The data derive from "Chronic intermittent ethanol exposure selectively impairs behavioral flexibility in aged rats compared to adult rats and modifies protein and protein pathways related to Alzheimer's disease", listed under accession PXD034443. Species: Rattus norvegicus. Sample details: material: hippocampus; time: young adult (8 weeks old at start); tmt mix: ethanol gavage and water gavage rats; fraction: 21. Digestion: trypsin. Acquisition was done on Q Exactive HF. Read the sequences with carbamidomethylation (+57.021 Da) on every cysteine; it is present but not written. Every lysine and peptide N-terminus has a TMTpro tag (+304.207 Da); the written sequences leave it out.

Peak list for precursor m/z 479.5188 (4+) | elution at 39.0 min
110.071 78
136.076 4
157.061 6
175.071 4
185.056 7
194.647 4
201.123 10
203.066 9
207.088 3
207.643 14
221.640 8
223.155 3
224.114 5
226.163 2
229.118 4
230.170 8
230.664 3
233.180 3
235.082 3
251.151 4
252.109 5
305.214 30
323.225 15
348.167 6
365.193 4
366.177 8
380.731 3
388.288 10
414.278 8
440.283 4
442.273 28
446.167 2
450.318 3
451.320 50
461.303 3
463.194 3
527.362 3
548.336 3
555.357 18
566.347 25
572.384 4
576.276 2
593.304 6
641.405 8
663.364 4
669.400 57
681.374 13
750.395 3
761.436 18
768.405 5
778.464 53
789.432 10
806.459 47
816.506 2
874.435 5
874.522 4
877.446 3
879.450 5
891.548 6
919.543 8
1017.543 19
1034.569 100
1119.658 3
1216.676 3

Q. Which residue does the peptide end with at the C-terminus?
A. Residue: lysine (K).

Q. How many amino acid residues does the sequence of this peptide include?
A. It has 11 residues.

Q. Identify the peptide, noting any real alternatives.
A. HLNHLDISDDK (99%)

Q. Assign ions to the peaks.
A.
110.071: imm(H)
175.071: SD-CO internal
185.056: SD-H2O internal
201.123: IS internal
203.066: SD internal
221.640: b1++
223.155: HL-CO internal
224.114: NH-CO internal
226.163: y1++
229.118: LD internal
251.151: HL internal
252.109: NH internal
305.214: tag ion
365.193: LNH internal
366.177: HLD internal
414.278: a1
442.273: b1
451.320: y1
527.362: a2
548.336: y2-H2O
555.357: b2
566.347: y2
641.405: a3
663.364: y3-H2O
669.400: b3
681.374: y3
750.395: y4-H2O
768.405: y4
778.464: a4
789.432: b4-NH3
806.459: b4
891.548: a5
919.543: b5
1017.543: b6-NH3
1034.569: b6
1216.676: b8-H2O

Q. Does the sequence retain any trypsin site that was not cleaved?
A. None were missed.

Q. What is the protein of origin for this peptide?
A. Zyg-11 family member B, cell cycle regulator (Zyg11b, F1M8P2), residues 238 to 248; number of other genes with the same peptide: 1.